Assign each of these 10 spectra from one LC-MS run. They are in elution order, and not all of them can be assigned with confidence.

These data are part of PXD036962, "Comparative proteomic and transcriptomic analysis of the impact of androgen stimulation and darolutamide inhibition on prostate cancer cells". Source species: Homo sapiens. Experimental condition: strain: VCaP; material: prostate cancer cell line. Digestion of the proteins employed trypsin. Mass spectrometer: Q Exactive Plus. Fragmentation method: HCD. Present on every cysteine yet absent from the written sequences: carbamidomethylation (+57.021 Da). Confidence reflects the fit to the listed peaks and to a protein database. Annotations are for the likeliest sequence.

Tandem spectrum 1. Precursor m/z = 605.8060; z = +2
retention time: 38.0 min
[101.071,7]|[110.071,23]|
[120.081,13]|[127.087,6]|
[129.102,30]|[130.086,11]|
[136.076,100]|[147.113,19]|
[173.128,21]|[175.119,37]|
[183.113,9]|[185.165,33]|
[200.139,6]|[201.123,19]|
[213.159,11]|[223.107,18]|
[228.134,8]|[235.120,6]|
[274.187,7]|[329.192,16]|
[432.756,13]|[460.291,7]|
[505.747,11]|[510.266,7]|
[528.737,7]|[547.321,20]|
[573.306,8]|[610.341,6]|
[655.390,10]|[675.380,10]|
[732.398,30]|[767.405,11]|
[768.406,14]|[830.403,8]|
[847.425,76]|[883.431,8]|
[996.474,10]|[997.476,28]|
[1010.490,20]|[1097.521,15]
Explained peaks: 136.076: imm. Y; 847.425: y8; 175.119: y1; 732.398: y7; 173.128: a2; 1010.490: y9; 547.321: y5; 201.123: b2; 1097.521: y10; 505.747: y9^2; 675.380: y6; 183.113: b2-H2O; 830.403: y8-NH3; 460.291: y4; 101.071: imm. Q; 274.187: y2
Peptide matches: {"LSYN[+0.9840]GQSSVVR": "very strong"}
Mods: deamidation on N4
Molecular formula: C51H83N15O19
Calculated monoisotopic mass: 1209.5990 Da
Source protein: Pseudouridylate synthase RPUSD2 (RPUSD2, Q8IZ73)
Order taken from the database: S8-V9

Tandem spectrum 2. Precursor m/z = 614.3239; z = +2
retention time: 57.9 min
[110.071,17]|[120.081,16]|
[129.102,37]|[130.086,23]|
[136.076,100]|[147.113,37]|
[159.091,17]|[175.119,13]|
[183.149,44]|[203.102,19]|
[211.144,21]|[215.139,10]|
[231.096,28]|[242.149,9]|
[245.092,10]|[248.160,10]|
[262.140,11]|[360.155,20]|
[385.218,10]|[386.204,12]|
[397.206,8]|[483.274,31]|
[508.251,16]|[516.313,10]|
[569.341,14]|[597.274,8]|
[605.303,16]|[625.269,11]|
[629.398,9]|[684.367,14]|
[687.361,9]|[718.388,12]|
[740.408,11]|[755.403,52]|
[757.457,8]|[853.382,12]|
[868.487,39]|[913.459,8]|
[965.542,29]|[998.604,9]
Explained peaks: 136.076: imm. Y; 755.403: y7; 183.149: int PL-CO; 868.487: y8; 147.113: y1; 129.102: y1-H2O; 483.274: y9^2; 965.542: y9; 130.086: y1-NH3; 211.144: int PL; 360.155: b3; 110.071: imm. H; 605.303: int PLADAH; 569.341: y5; 684.367: y6; 248.160: y2; 245.092: b2-H2O; 215.139: int LT; 397.206: int PLAD
Peptide matches: {"[+27.9949]-AYPLADAHLTK": "strong"}
Mods: formylation on the N-terminus
Molecular formula: C56H86N14O17
Calculated monoisotopic mass: 1226.6295 Da
Source protein: NHP2-like protein 1 (SNU13, P55769)
Order taken from the database: A1-Y2, A7-L9

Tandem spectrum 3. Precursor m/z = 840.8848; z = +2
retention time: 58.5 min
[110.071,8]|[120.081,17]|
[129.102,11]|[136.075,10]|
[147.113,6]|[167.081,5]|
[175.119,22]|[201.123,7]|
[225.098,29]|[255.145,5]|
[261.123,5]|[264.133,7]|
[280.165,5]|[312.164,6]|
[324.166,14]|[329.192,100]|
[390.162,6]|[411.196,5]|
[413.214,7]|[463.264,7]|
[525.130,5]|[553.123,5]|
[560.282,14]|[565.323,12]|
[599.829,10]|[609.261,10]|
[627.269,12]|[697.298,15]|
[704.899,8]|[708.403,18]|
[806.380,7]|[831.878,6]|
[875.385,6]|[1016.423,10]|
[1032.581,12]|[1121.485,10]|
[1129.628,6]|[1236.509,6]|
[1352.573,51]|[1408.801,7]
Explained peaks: 329.192: y3; 1352.573: b12; 175.119: y1; 120.081: imm. F; 560.282: b4; 1121.485: y11; 136.075: imm. Y; 806.380: y8; 312.164: y3-NH3; 831.878: precursor-H2O^2; 1236.509: y12; 875.385: b7; 255.145: y2-NH3
Peptide matches: {"[+27.9949]-IFRDGEEAGAYDGPR": "very weak"}

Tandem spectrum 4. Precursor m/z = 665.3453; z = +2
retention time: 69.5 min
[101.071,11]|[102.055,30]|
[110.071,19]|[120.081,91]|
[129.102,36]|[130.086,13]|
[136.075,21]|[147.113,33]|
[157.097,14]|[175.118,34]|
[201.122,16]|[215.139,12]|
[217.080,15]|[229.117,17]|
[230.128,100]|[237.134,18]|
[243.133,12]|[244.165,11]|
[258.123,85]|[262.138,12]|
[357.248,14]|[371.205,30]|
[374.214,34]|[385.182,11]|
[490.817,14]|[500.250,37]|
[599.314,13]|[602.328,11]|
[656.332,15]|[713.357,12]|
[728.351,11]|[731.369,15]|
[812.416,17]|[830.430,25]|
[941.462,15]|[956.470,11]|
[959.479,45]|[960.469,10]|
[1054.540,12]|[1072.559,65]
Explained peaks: nothing assigned
Peptide matches: unidentified

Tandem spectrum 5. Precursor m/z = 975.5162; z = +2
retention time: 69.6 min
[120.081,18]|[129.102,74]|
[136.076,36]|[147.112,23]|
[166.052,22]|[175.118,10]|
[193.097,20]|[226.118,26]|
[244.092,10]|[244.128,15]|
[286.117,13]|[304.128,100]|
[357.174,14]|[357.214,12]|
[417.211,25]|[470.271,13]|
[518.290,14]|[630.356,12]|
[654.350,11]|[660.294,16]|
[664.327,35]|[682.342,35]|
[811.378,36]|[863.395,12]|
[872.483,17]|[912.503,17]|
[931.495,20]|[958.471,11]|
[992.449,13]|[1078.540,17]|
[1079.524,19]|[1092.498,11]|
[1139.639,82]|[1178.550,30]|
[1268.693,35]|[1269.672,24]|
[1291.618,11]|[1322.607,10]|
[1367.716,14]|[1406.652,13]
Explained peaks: 1139.639: y11; 129.102: y1-H2O; 811.378: b7; 664.327: b6-H2O; 682.342: b6; 1268.693: y12; 147.112: y1; 1078.540: b10; 872.483: y8; 630.356: y6; 357.214: int KVE
Peptide matches: {"EDLD[-18.0106]KVEPAVIEAQNAVK": "very weak", "ED[-18.0106]LDKVEPAVIEAQNAVK": "very weak", "E[-18.0106]DLDKVEPAVIEAQNAVK": "very weak"}

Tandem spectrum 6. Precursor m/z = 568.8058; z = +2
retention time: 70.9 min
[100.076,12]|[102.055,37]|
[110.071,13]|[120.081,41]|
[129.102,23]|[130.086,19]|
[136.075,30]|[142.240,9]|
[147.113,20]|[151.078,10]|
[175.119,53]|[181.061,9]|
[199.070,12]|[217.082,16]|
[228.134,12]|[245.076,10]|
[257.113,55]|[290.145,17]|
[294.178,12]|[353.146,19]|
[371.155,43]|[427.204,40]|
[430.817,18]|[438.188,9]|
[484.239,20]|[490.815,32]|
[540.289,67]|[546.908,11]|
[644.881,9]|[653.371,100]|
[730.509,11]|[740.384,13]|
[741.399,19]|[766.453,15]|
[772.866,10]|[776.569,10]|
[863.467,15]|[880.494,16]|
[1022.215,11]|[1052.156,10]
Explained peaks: 653.371: y5; 540.289: y4; 257.113: b2; 175.119: y1; 371.155: b3; 427.204: y3; 102.055: imm. E; 484.239: b4; 353.146: b3-H2O; 290.145: y2; 880.494: y7; 766.453: y6; 863.467: y7-NH3; 110.071: imm. H; 100.076: a1; 228.134: int NI
Peptide matches: {"[+27.9949]-VENILLHDR": "strong"}
Mods: formylation on the N-terminus
Molecular formula: C49H81N15O16
Calculated monoisotopic mass: 1135.5986 Da
Source protein: AP2-associated protein kinase 1 (AAK1, Q2M2I8)
Order taken from the database: V1-E2

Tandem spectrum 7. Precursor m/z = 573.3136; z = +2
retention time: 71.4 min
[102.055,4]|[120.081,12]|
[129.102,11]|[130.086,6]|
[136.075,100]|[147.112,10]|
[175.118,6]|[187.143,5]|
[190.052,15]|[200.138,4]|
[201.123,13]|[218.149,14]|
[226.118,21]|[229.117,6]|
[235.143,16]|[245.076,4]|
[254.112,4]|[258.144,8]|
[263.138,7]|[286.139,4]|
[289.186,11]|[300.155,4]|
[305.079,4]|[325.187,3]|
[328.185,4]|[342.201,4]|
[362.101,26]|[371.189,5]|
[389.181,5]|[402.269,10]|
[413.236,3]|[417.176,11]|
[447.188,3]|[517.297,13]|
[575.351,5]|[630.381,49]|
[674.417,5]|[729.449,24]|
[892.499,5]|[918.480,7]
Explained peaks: 136.075: imm. Y; 630.381: y6; 729.449: y7; 226.118: a3; 235.143: int VY-CO; 218.149: y2; 201.123: y2-NH3; 517.297: y5; 417.176: b4; 129.102: y1-H2O; 289.186: y3; 402.269: y4; 147.112: y1; 263.138: int VY; 130.086: y1-NH3; 229.117: int LD; 371.189: int DLAA; 389.181: a4; 254.112: b3; 342.201: int LDL; 300.155: int DLA; 328.185: int VLD; 200.138: y2-H2O; 413.236: int LDLA
Peptide matches: {"D[-18.0106]GVYVLDLAAK": "strong"}
Mods: dehydration on D1
Molecular formula: C53H84N12O16
Calculated monoisotopic mass: 1144.6128 Da
Source protein: ATP-citrate synthase (ACLY, P53396)
Order taken from the database: D1-V3

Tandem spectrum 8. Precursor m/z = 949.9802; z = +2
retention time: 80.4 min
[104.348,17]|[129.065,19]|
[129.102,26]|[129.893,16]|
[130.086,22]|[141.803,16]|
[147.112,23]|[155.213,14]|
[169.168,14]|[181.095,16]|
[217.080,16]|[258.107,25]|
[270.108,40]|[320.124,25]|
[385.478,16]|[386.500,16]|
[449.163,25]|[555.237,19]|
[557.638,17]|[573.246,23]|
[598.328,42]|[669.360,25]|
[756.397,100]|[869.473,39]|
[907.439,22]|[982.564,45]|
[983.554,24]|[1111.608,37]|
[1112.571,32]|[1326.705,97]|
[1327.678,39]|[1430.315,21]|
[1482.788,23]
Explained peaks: 756.397: y8; 1326.705: y13; 982.564: y10; 598.328: y6; 270.108: b3-H2O; 869.473: y9; 1111.608: y11; 258.107: int QE; 669.360: y7; 573.246: b6; 1482.788: y15; 555.237: b6-H2O; 129.065: int AG; 217.080: b2
Peptide matches: {"DTAEGVSQELISAGLVD[-18.0106]GR": "moderate"}

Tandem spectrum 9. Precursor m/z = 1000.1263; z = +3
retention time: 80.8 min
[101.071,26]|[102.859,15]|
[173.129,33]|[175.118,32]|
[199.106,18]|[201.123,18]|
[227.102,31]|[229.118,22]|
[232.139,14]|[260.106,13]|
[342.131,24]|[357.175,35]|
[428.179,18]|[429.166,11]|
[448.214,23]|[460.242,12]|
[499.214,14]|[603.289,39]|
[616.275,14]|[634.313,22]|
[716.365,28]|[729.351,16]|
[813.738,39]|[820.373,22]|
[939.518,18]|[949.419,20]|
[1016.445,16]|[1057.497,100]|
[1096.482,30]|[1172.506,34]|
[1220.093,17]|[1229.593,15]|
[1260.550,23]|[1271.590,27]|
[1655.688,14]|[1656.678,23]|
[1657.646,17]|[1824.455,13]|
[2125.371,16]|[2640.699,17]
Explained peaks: 175.118: y1; 1096.482: y10; 342.131: int PED; 1656.678: y15 isotope; 448.214: y4; 634.313: y6; 820.373: y8; 949.419: y9; 1016.445: b10; 1655.688: y15; 232.139: y2
Peptide matches: {"DGSEGVKDVELVLPEDSMFEDASVSEGR isolated at M+2": "strong"}
Mods: none
Molecular formula: C125H198N32O51S
Calculated monoisotopic mass: 2995.3604 Da
Source protein: Ankyrin repeat and IBR domain-containing protein 1 (ANKIB1, Q9P2G1)
Order taken from the database: D1-E10, L11-L13, P14-M18, D21-A22, S23-V24, S25-E26

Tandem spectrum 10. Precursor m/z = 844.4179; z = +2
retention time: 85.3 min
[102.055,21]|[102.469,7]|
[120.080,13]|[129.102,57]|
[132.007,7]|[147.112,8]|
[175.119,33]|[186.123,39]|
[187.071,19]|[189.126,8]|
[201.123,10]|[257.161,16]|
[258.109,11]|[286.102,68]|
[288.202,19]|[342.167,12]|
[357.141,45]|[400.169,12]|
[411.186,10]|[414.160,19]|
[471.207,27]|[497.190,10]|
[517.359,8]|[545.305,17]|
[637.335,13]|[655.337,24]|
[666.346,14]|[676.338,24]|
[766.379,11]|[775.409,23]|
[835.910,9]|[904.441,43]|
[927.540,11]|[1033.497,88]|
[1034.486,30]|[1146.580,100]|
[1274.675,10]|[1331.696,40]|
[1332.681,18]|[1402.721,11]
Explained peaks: 1146.580: y9; 1033.497: y8; 286.102: b3; 357.141: b4; 904.441: y7; 1331.696: y11; 186.123: int GK; 175.119: y1; 676.338: y5; 655.337: b7; 775.409: y6; 102.055: imm. E; 414.160: b5; 288.202: y2; 187.071: int GE; 545.305: y4; 257.161: int AGK; 666.346: y11^2; 637.335: b7-H2O; 258.109: a3; 1402.721: y12; 766.379: y13^2; 1274.675: y10; 835.910: precursor-NH3^2
Peptide matches: {"[+27.9949]-AGEAGKLEEVMQELR": "strong"}
Mods: formylation on the N-terminus
Molecular formula: C70H118N20O26S
Calculated monoisotopic mass: 1686.8247 Da
Source protein: Coronin-1B (CORO1B, Q9BR76)
Order taken from the database: A1-G2, Q12-E13